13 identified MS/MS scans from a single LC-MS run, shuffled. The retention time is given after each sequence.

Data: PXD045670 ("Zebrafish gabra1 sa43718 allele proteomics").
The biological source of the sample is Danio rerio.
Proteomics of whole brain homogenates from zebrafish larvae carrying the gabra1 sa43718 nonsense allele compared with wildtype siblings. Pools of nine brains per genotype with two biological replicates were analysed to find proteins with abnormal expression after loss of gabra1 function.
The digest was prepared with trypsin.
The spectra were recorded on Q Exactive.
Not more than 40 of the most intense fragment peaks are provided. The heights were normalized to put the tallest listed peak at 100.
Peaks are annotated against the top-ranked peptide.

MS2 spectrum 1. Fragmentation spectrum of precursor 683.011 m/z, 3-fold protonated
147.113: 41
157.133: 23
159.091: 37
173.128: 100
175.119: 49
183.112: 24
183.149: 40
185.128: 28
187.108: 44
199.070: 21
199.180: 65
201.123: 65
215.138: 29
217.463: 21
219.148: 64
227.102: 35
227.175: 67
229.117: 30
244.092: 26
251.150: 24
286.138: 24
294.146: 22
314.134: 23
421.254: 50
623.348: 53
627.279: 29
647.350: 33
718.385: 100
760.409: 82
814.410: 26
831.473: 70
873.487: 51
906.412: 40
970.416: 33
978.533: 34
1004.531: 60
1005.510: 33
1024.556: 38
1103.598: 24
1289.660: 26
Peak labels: 147.113 is y1; 294.146 is y2; 627.279 is y5; 970.416 is y8; 251.150 is b2; 421.254 is b4; 647.350 is b6; 718.385 is b7; 831.473 is b8; 978.533 is b9; 906.412 is y8-CH4SO; 286.138 is internal VDA
Best hit: HLGIPEAIFVEDVDAFM[Oxidation]K
Reliability: 99%
Other contenders: none
Retention time: 176.8 min

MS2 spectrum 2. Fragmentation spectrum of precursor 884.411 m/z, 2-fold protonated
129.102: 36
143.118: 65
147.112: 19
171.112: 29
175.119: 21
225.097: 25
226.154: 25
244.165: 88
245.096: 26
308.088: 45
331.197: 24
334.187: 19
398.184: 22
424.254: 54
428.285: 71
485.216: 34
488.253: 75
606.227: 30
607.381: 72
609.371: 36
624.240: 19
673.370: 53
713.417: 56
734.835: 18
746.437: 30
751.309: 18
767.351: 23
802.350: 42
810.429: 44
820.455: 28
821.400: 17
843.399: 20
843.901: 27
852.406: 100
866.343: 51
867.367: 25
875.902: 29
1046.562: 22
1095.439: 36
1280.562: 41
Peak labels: 147.112 is y1; 244.165 is y2; 488.253 is y4; 673.370 is y6; 810.429 is y7; 734.835 is y12^2; 171.112 is b2; 1095.439 is b9; 1280.562 is b11; 129.102 is y1-H2O; 226.154 is y2-H2O; 424.254 is y4-CH4SO; 609.371 is y6-CH4SO; 802.350 is b14-H2O^2; 143.118 is a2; 852.406 is parent-CH4SO^2; 875.902 is parent-NH3^2
Best hit: GIEDQDNWHGKPM[Oxidation]PK
Reliability: 99%
Other contenders: none
Retention time: 95.0 min

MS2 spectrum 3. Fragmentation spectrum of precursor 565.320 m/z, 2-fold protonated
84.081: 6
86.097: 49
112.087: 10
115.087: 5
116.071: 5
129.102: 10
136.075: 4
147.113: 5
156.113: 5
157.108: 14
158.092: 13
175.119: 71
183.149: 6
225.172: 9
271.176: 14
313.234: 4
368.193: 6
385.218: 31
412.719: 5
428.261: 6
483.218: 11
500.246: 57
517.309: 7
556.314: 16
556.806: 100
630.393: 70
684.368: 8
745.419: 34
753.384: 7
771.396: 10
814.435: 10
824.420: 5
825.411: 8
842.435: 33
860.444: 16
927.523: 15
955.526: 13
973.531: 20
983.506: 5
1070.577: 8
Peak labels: 175.119 is y1; 517.309 is y5; 630.393 is y6; 745.419 is y7; 860.444 is y8; 973.531 is y9; 385.218 is b3; 500.246 is b4; 684.368 is b6; 771.396 is b7; 842.435 is b8; 955.526 is b9; 157.108 is y1-H2O; 158.092 is y1-NH3; 271.176 is y2-NH3; 428.261 is y4-H2O; 368.193 is b3-NH3; 483.218 is b4-NH3; 753.384 is b7-H2O; 824.420 is b8-H2O; 825.411 is b8-NH3; 412.719 is b8-H2O^2; 814.435 is a8; 927.523 is a9; 556.314 is parent-H2O^2; 556.806 is parent-NH3^2; 86.097 is L/I immonium; 112.087 is R-NH3 immonium
Best hit: RLDDLASAIR
Reliability: 99%
Other contenders: none
Retention time: 132.3 min

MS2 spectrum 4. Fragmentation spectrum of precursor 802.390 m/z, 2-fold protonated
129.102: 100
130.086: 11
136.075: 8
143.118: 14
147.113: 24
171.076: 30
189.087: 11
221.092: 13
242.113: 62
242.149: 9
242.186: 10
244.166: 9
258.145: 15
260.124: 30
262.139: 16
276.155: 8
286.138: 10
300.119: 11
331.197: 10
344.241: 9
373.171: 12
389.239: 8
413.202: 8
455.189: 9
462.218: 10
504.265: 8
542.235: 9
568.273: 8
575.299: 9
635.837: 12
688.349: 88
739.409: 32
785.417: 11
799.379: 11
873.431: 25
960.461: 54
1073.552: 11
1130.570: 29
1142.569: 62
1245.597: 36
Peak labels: 147.113 is y1; 276.155 is y2; 389.239 is y3; 504.265 is y4; 688.349 is y6; 873.431 is y8; 960.461 is y9; 1073.552 is y10; 1130.570 is y11; 1245.597 is y12; 189.087 is b2; 260.124 is b3; 129.102 is y1-H2O; 130.086 is y1-NH3; 258.145 is y2-H2O; 799.379 is y7-NH3; 171.076 is b2-H2O; 242.113 is b3-H2O; 286.138 is internal AVD; 300.119 is internal PSD; 373.171 is internal SAVD; 413.202 is internal PSDI
Best hit: TSAVDGLSGQPSDIEK
Reliability: 90%
Other contenders: none
Retention time: 127.9 min

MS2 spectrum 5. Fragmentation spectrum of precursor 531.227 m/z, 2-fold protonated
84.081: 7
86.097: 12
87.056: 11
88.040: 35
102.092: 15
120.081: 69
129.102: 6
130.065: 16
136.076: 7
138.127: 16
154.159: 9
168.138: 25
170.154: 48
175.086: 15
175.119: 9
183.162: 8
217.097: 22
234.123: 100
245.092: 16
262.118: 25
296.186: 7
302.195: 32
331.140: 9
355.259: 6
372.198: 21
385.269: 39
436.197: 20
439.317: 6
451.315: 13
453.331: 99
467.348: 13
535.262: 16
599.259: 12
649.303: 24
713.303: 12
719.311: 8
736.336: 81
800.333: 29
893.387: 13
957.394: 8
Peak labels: 175.119 is y1; 436.197 is y4; 599.259 is y5; 713.303 is y6; 800.333 is y7; 262.118 is b2; 372.198 is y4-CH4SO; 535.262 is y5-CH4SO; 649.303 is y6-CH4SO; 736.336 is y7-CH4SO; 245.092 is b2-NH3; 331.140 is b3-H2O; 87.056 is a1; 234.123 is a2; 120.081 is F immonium; 136.076 is Y immonium
Best hit: NFSNYGGM[Oxidation]R
Reliability: 99%
Other contenders: none
Retention time: 92.9 min

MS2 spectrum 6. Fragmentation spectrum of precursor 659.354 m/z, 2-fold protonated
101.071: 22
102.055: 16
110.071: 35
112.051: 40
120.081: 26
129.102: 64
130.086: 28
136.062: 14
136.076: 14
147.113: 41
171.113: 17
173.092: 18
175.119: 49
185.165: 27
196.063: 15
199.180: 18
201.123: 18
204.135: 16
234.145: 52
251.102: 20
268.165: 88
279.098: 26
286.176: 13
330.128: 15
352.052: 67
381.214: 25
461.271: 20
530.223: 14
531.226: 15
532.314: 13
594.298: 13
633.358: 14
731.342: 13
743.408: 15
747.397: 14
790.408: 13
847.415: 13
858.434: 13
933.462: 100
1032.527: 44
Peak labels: 147.113 is y1; 461.271 is y5; 532.314 is y6; 633.358 is y7; 747.397 is y8; 933.462 is y10; 1032.527 is y11; 173.092 is b2; 286.176 is b3; 129.102 is y1-H2O; 130.086 is y1-NH3; 858.434 is y9-H2O; 268.165 is b3-H2O; 102.055 is E immonium
Best hit: ATIVGENTAGGTVK
Reliability: 99%
Other contenders: none
Retention time: 102.9 min

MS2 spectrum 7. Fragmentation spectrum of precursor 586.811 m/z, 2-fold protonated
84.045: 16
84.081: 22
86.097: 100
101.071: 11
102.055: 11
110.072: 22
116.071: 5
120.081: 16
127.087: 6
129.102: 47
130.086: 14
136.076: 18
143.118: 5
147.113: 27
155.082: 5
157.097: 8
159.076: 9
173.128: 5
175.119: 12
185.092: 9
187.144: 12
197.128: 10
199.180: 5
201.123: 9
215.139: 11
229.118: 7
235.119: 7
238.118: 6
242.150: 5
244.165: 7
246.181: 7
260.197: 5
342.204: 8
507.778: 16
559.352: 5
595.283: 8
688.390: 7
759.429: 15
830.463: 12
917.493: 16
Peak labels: 147.113 is y1; 260.197 is y2; 559.352 is y5; 688.390 is y6; 759.429 is y7; 830.463 is y8; 917.493 is y9; 507.778 is y10^2; 159.076 is b2; 129.102 is y1-H2O; 130.086 is y1-NH3; 238.118 is b3-H2O; 127.087 is internal GP-CO; 155.082 is internal GP; 157.097 is internal PS-CO; 185.092 is internal PS; 201.123 is internal EV-CO; 229.118 is internal EV; 84.045 is E-H2O immonium; 84.081 is K-NH3 immonium; 86.097 is L/I immonium; 102.055 is E immonium
Best hit: TGPSAAEVEAIK
Reliability: 99%
Other contenders: none
Retention time: 118.8 min

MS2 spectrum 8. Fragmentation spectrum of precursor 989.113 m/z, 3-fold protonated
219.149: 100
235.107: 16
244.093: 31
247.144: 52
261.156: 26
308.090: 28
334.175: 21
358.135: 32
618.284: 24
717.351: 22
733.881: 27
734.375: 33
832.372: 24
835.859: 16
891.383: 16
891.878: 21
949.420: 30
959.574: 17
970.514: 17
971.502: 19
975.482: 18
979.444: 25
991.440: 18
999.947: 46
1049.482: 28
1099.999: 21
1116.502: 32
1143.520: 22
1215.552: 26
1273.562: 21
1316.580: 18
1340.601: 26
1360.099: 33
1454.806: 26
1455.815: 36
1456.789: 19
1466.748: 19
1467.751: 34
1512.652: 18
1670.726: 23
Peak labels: 261.156 is y2; 618.284 is y5; 717.351 is y6; 832.372 is y7; 979.444 is y8; 1116.502 is y9; 1340.601 is y11; 1512.652 is y13; 1670.726 is y15; 835.859 is y15^2; 949.420 is y17^2; 999.947 is y18^2; 1049.482 is y19^2; 1099.999 is y20^2; 1143.520 is y21^2; 1215.552 is y23^2; 1316.580 is y25^2; 1360.099 is y26^2; 247.144 is b2; 334.175 is b3; 891.383 is y16-NH3^2; 991.440 is y18-NH3^2; 219.149 is a2; 235.107 is internal FS; 244.093 is internal QD; 358.135 is internal NQD; 891.878 is y16-NH3^2 iso1
Best hit: VFSSDGSSTVTVQSAGDSHHFDVNQDNK
Reliability: 99%
Other contenders: none
Retention time: 127.5 min

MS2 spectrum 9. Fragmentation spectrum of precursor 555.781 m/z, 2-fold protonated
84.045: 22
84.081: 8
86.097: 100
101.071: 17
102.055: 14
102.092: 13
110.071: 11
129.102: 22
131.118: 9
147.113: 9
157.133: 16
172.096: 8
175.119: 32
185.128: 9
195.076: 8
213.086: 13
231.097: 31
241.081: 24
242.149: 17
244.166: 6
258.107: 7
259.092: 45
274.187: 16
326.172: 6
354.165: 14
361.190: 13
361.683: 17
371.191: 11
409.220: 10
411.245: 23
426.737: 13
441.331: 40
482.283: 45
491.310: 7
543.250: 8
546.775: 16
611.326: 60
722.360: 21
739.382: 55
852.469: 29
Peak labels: 175.119 is y1; 274.187 is y2; 411.245 is y3; 482.283 is y4; 611.326 is y5; 739.382 is y6; 852.469 is y7; 426.737 is y7^2; 259.092 is b2; 722.360 is y6-NH3; 361.190 is y6-H2O^2; 361.683 is y6-NH3^2; 241.081 is b2-H2O; 354.165 is b3-H2O; 102.055 is a1; 231.097 is a2; 546.775 is parent-H2O^2; 242.149 is internal LQ; 258.107 is internal QE; 371.191 is internal ELQ; 84.045 is E-H2O immonium; 86.097 is L/I immonium; 101.071 is Q immonium; 110.071 is H immonium
Best hit: EELQEAHVR
Reliability: 99%
Other contenders: none
Retention time: 81.8 min

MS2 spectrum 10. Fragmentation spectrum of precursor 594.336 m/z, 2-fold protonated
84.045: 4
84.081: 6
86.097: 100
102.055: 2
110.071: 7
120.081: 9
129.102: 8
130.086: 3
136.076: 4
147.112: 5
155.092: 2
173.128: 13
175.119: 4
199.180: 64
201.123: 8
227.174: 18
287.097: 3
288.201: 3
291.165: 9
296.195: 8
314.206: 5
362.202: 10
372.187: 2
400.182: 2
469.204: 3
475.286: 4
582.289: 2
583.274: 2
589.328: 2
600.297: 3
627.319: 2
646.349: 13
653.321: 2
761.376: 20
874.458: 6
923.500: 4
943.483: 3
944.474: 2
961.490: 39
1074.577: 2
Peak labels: 147.112 is y1; 291.165 is y3; 362.202 is y4; 475.286 is y5; 589.328 is y6; 646.349 is y7; 761.376 is y8; 874.458 is y9; 961.490 is y10; 1074.577 is y11; 227.174 is b2; 314.206 is b3; 129.102 is y1-H2O; 130.086 is y1-NH3; 372.187 is y8-H2O^2; 943.483 is y10-H2O; 296.195 is b3-H2O; 199.180 is a2; 173.128 is internal IS-CO; 201.123 is internal IS; 287.097 is internal DGN; 400.182 is internal IDGN; 84.081 is K-NH3 immonium; 86.097 is L/I immonium
Best hit: IISIDGNLASGK
Reliability: 99%
Other contenders: none
Retention time: 140.0 min

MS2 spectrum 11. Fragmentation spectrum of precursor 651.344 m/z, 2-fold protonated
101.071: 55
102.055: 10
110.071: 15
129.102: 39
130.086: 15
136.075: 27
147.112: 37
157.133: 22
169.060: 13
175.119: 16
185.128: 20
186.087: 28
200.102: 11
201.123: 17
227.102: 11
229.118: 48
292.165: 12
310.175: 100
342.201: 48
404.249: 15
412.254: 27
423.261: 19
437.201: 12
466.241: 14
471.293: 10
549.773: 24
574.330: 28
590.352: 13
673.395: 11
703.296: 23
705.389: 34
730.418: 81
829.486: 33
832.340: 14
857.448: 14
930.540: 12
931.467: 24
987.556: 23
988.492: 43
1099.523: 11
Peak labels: 175.119 is y1; 574.330 is y6; 673.395 is y7; 730.418 is y8; 829.486 is y9; 930.540 is y10; 987.556 is y11; 186.087 is b2; 169.060 is b2-NH3; 102.055 is E immonium
Best hit: ANEGTVGVSAAAVR
Reliability: 99%
Other contenders: none
Retention time: 108.9 min

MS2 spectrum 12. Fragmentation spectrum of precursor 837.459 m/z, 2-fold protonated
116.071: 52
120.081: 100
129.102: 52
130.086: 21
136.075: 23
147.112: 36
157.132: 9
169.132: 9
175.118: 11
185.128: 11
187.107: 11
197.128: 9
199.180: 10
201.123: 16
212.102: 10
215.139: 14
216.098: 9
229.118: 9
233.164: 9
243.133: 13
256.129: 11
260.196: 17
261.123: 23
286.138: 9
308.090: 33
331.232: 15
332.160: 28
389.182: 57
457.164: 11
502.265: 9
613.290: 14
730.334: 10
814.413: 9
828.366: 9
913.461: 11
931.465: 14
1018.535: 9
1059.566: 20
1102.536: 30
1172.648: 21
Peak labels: 147.112 is y1; 260.196 is y2; 331.232 is y3; 931.465 is y9; 1059.566 is y10; 1172.648 is y11; 261.123 is b2; 332.160 is b3; 389.182 is b4; 502.265 is b5; 1102.536 is b10; 129.102 is y1-H2O; 130.086 is y1-NH3; 913.461 is y9-H2O; 157.132 is internal AL-CO; 185.128 is internal AL; 286.138 is internal DVA; 120.081 is F immonium
Best hit: [Acetyl]-AFAGILKDEDVAAALK
Reliability: 99%
Other contenders: none
Retention time: 178.1 min

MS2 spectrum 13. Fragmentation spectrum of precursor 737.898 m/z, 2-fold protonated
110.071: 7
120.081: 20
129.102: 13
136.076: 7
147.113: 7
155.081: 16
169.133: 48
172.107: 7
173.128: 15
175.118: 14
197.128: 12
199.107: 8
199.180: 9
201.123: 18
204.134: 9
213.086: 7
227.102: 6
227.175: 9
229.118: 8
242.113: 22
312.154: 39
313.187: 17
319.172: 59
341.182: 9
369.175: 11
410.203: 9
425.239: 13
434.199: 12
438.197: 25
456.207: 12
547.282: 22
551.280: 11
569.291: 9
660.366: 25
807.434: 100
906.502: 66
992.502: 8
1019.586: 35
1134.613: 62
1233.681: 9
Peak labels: 175.118 is y1; 319.172 is y3; 434.199 is y4; 547.282 is y5; 660.366 is y6; 807.434 is y7; 906.502 is y8; 1019.586 is y9; 1134.613 is y10; 1233.681 is y11; 242.113 is b3; 341.182 is b4; 456.207 is b5; 569.291 is b6; 438.197 is b5-H2O; 551.280 is b6-H2O; 313.187 is a4; 155.081 is internal GP; 169.133 is internal PV-CO; 197.128 is internal PV; 199.180 is internal II-CO; 201.123 is internal DL-CO; 227.175 is internal II; 229.118 is internal DL; 312.154 is internal PVD; 369.175 is internal GPVD; 425.239 is internal PVDL; 120.081 is F immonium
Best hit: SGPVDLVFIIDGSR
Reliability: 99%
Other contenders: none
Retention time: 175.0 min